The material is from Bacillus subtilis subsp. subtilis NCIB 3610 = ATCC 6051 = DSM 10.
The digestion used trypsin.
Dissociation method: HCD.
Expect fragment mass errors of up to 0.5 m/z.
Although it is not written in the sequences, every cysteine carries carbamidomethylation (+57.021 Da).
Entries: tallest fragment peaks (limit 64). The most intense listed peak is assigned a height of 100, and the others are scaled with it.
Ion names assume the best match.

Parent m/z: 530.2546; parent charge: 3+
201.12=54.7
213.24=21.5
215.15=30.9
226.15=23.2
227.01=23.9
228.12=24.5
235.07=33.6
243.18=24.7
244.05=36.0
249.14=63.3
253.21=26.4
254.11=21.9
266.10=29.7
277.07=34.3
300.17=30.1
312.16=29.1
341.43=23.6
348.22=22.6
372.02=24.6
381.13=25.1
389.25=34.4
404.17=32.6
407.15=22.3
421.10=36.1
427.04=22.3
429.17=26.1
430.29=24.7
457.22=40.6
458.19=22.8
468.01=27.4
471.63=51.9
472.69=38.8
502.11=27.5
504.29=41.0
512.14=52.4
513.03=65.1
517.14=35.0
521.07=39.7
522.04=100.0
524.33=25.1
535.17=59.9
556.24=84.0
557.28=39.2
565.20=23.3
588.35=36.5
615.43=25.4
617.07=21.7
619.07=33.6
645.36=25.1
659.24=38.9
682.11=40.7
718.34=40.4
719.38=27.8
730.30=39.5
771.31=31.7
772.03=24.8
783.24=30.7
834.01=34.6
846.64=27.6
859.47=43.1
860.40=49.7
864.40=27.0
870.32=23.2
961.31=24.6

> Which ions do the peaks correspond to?
y3	421.10
y4	522.04
y5	682.11
y6	783.24
y7	870.32
y8 2+	517.14
b3	243.18
b5	457.22
b6	556.24
b8 2+	404.17
a3	215.15
a5	429.17
precursor-H2O 3+	524.33
b6 iso1	557.28

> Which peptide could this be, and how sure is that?
KGGTLVYSTCTMDR, probability 99%

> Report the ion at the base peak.
For m/z 522.04, the assignment is y4: the last 4 residues (TMDR), charge 1+.

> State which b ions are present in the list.
b3, b5, b6 and b8.